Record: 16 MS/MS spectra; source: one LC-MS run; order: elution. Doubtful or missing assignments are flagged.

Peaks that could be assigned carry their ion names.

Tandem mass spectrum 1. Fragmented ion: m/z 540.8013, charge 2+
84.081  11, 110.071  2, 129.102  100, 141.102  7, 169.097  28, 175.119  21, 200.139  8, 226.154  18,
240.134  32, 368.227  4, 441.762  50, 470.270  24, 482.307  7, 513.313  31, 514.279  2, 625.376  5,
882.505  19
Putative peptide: no confident match

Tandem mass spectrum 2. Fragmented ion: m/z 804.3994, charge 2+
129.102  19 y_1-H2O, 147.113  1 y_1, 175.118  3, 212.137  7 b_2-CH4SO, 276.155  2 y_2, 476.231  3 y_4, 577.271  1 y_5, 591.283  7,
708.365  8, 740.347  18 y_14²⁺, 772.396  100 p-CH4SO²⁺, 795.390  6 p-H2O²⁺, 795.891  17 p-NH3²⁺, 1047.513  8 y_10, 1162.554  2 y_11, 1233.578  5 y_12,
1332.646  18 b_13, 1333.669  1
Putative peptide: KM[+15.9949]VADAGDKVTAEEK, 99%
Order not fixed by the main ion series: M2-V3, A6-V10, A12-E13

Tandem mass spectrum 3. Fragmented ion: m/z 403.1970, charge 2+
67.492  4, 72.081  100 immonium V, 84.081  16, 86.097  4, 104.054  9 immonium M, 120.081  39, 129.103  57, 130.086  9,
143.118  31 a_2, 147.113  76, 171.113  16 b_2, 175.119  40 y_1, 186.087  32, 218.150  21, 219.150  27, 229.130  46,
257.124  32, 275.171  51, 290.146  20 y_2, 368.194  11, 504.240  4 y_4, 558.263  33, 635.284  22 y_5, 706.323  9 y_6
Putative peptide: VAMVDDR, 99%
Order not fixed by the main ion series: V4-D5

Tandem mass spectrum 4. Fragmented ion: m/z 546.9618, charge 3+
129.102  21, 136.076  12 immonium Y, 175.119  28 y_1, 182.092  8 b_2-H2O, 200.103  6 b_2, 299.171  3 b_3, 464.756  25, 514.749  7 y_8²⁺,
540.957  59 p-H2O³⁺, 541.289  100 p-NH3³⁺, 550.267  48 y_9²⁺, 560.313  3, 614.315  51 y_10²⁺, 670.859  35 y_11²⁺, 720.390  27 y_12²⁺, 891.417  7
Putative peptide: QAVIKAGQYAYRDR, 90%
Order not fixed by the main ion series: Q1-A2, G7-D13

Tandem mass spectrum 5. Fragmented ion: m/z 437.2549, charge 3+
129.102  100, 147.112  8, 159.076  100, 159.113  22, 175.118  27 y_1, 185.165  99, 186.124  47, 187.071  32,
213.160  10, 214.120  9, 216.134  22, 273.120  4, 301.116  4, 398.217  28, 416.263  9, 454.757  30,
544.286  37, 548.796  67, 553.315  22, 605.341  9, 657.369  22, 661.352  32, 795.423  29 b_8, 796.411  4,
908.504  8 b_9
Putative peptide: LPGIDGLELLNR, 75%

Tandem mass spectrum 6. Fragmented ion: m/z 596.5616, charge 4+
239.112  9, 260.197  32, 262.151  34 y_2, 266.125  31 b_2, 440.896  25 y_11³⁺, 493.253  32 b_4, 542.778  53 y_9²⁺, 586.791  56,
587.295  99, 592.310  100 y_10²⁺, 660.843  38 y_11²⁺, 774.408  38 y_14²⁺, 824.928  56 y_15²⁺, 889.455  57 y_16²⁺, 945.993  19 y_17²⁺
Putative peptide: HQQVIETGGLHVIASERHESR, 90%
Order not fixed by the main ion series: H1-Q2, Q3-V4, G8-L10, I13-E19, S20-R21

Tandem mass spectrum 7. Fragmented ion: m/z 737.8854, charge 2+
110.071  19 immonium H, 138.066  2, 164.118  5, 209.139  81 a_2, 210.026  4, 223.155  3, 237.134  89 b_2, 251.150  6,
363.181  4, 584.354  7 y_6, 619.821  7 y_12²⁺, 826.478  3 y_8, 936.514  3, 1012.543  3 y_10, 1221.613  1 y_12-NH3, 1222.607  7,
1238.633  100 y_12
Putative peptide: HVPEADIEPAALGR, 90%
Order not fixed by the main ion series: H1-V2, P3-E4, A5-D6, I7-E8, P9-R14

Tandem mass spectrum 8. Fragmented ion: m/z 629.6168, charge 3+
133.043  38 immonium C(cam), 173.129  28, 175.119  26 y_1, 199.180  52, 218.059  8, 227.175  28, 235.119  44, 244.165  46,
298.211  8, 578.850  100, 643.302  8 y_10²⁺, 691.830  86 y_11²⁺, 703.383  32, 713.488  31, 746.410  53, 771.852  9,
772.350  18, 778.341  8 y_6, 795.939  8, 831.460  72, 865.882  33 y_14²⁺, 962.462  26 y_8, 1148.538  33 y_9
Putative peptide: GVC[+57.0215]GMPHWALHEYSSR, 90%
Order not fixed by the main ion series: G1-V2, C3-M5, A9-L10, H11-S15

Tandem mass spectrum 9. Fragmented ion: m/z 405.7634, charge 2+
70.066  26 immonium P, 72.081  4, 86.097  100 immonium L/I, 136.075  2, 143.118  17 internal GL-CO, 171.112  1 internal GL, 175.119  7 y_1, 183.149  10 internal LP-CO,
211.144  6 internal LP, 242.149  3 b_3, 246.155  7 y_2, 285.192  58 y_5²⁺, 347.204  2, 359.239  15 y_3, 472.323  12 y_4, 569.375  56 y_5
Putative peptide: AGLPLLAR, 99%
Order not fixed by the main ion series: A1-L3

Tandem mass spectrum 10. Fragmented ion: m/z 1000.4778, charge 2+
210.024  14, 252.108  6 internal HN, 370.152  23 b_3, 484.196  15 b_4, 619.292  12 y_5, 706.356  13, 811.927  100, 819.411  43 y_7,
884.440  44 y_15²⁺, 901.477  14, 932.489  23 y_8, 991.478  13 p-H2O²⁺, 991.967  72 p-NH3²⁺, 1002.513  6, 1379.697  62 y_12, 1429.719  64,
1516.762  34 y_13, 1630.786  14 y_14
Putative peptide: TMHNHGNYIISLGNLC[+57.0215]R, 90%
Order not fixed by the main ion series: T1-M2, G6-I9, S11-L12, G13-R17

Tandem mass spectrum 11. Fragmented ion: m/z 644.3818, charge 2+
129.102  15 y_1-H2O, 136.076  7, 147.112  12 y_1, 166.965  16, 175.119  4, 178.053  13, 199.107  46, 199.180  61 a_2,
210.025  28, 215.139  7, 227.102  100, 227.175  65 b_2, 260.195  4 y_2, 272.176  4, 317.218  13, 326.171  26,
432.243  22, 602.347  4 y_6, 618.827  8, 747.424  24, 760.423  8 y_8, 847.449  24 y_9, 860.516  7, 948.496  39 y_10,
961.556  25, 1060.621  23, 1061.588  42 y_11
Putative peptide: LLLTSSAGAVDLK, 99%
Order not fixed by the main ion series: S6-A7, G8-D11

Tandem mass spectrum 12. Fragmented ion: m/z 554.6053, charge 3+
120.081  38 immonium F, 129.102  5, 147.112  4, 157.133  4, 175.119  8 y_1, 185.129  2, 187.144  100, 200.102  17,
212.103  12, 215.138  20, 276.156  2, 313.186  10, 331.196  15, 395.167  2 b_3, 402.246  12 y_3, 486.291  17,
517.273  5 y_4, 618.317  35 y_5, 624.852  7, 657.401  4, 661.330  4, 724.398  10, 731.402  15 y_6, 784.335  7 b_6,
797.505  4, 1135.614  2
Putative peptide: EHQFQNFLTDINR, 99%
Order not fixed by the main ion series: E1-Q3, F4-N6, I11-N12

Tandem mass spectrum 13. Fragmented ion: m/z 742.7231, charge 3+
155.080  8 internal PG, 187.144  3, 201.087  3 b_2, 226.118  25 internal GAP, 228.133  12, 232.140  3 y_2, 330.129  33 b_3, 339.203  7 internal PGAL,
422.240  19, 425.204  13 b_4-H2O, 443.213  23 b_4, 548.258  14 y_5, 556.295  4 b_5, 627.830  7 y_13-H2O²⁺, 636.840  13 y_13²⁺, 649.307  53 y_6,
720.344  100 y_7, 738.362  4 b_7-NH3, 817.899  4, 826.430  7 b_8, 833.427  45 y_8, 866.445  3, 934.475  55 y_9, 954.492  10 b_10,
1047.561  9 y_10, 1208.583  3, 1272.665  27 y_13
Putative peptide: EAEIIAQAGAPGALTIATNMAGR, 99%
Order not fixed by the main ion series: E1-A2, A6-A8, G9-A10, P11-A13, N19-A21, G22-R23

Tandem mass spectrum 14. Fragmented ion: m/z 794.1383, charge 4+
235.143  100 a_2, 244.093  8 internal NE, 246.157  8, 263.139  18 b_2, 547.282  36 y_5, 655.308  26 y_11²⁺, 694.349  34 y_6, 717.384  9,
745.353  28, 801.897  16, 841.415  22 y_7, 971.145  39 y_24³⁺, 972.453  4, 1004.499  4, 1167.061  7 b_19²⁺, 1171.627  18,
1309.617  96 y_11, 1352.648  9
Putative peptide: YVNEVAYREFITEHLPQNEFFGESVR, 60%

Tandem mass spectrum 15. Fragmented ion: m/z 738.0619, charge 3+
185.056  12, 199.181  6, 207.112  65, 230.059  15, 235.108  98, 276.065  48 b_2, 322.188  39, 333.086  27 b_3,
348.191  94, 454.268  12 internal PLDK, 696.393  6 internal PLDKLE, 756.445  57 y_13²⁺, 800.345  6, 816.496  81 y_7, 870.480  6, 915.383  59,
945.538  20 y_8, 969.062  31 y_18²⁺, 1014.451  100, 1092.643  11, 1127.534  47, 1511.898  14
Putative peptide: C[+57.0215]DGPSALPLDKLEPFLAQIK, 90%
Order not fixed by the main ion series: C1-D2, P4-L7, P8-L12, P14-K20

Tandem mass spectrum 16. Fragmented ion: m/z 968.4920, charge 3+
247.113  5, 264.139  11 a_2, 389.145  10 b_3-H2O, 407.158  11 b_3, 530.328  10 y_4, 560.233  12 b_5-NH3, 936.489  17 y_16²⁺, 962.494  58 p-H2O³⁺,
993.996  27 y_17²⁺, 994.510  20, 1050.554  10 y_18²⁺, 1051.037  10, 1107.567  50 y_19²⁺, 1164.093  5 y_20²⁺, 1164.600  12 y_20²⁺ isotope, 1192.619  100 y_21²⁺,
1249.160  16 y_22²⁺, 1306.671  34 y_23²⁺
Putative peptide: QYDIGLNIDAEEADRLELSLDLLER, 90%
Order not fixed by the main ion series: Q1-Y2, A10-D21, L22-R25

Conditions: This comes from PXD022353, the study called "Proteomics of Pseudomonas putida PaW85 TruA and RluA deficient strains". organism=Pseudomonas putida KT2440. Sample conditions: strain: PaW85 (KT2440 isogenic); material: whole cells; genotype: wild type; medium: M9 glucose + casamino acids; time: mid-log phase. The enzyme used for digestion was trypsin. Measurements were performed with LTQ Orbitrap XL as the instrument.